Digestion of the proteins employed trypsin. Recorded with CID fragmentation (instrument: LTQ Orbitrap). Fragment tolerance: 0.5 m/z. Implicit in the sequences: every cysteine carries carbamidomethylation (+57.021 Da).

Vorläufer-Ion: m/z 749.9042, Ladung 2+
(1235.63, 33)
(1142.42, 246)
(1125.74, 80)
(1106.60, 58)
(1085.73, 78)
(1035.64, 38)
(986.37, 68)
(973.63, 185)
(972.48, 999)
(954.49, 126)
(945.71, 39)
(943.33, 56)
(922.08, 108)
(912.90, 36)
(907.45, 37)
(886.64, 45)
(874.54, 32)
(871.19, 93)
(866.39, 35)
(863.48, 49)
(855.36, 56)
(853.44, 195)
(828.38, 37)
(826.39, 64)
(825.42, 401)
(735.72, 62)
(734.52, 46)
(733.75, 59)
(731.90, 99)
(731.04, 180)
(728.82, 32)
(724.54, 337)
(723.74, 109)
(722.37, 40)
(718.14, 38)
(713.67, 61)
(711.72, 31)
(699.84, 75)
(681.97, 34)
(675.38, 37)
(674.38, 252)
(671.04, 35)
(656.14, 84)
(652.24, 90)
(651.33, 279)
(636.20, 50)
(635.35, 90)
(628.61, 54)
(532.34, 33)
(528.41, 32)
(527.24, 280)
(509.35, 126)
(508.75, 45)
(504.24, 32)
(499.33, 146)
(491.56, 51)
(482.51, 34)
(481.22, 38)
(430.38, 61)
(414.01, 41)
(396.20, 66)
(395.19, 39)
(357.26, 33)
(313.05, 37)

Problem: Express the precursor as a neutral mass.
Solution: 1497.794 Da, obtained as 2 × (m/z − 1.00728).

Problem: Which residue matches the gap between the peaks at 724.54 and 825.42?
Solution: Gap of 100.88 observed, consistent with residue mass 101.05 for threonine (T).

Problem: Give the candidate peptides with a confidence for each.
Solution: GGELGIFTPSFFVK
Confidence: 99%

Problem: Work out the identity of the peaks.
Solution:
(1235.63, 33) b12-18
(1142.42, 246) y10
(1125.74, 80) n/a
(1106.60, 58) b11
(1085.73, 78) n/a
(1035.64, 38) n/a
(986.37, 68) n/a
(973.63, 185) y8 isotope
(972.48, 999) y8
(954.49, 126) y8-18
(945.71, 39) n/a
(943.33, 56) n/a
(922.08, 108) n/a
(912.90, 36) n/a
(907.45, 37) n/a
(886.64, 45) n/a
(874.54, 32) n/a
(871.19, 93) n/a
(866.39, 35) n/a
(863.48, 49) n/a
(855.36, 56) n/a
(853.44, 195) n/a
(828.38, 37) n/a
(826.39, 64) y7 isotope
(825.42, 401) y7
(735.72, 62) n/a
(734.52, 46) n/a
(733.75, 59) n/a
(731.90, 99) n/a
(731.04, 180) n/a
(728.82, 32) n/a
(724.54, 337) y6
(723.74, 109) n/a
(722.37, 40) n/a
(718.14, 38) n/a
(713.67, 61) n/a
(711.72, 31) n/a
(699.84, 75) n/a
(681.97, 34) n/a
(675.38, 37) b7 isotope
(674.38, 252) b7
(671.04, 35) n/a
(656.14, 84) b7-18
(652.24, 90) n/a
(651.33, 279) n/a
(636.20, 50) n/a
(635.35, 90) n/a
(628.61, 54) n/a
(532.34, 33) n/a
(528.41, 32) b6 isotope
(527.24, 280) b6
(509.35, 126) b6-18
(508.75, 45) n/a
(504.24, 32) n/a
(499.33, 146) a6
(491.56, 51) n/a
(482.51, 34) n/a
(481.22, 38) n/a
(430.38, 61) n/a
(414.01, 41) n/a
(396.20, 66) b5-18
(395.19, 39) n/a
(357.26, 33) b4
(313.05, 37) n/a

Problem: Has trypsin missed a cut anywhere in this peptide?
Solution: No site was missed.

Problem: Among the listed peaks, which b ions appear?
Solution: b4, b6, b7 and b11.